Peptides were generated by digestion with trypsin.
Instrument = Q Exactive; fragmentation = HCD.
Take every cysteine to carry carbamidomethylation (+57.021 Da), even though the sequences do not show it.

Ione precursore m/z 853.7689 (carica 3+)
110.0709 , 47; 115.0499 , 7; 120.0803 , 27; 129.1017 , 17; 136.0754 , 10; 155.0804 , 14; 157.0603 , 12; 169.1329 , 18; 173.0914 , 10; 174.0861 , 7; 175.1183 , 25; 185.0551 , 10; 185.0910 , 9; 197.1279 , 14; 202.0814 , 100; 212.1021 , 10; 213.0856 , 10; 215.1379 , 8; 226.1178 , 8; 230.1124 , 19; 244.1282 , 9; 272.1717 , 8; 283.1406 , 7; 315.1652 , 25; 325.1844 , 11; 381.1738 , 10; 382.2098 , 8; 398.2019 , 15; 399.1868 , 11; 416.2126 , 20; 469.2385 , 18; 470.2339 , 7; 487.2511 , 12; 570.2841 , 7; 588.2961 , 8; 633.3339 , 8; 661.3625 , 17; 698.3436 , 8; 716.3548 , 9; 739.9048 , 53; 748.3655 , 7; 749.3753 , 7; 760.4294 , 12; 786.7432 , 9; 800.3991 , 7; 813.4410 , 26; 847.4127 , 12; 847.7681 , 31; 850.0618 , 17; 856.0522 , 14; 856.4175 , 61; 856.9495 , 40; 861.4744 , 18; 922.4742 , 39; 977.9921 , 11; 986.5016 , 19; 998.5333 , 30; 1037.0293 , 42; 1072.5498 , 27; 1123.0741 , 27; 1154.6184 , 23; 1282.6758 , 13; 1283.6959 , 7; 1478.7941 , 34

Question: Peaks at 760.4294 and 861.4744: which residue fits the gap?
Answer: Gap 101.0450: threonine (T), residue mass 101.0477.

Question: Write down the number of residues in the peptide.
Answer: Length: 24 residues.

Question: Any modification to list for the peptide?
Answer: No, nothing to report.

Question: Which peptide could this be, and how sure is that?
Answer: SNLTATQMSFPVQGVHTVAQTVSR - near certain

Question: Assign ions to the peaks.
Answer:
202.0814 b2
739.9048 y14^2+
110.0709 immonium H
1037.0293 y19^2+
856.9495 y16^2+
922.4742 y17^2+
1478.7941 y14
847.7681 precursor-H2O^3+
998.5333 y9
1123.0741 y21^2+
120.0803 immonium F
1072.5498 y20^2+
813.4410 y15^2+
315.1652 b3
175.1183 y1
1154.6184 y11
416.2126 b4
230.1124 int(TQ)
986.5016 y18^2+
861.4744 y8
469.2385 b5-H2O
169.1329 int(PV-CO)
661.3625 y6
398.2019 b4-H2O
155.0804 int(TA-H2O)
197.1279 int(PV)
1282.6758 y12
487.2511 b5
760.4294 y7
977.9921 y18-NH3^2+
399.1868 b4-NH3
325.1844 int(PVQ)
185.0551 b2-NH3
173.0914 int(TA)
212.1021 int(TQ-H2O)
716.3548 b7
786.7432 y22^3+
215.1379 int(LT)
633.3339 y12-NH3^2+
588.2961 b6
382.2098 int(PVQG)
698.3436 b7-H2O
174.0861 a2
570.2841 b6-H2O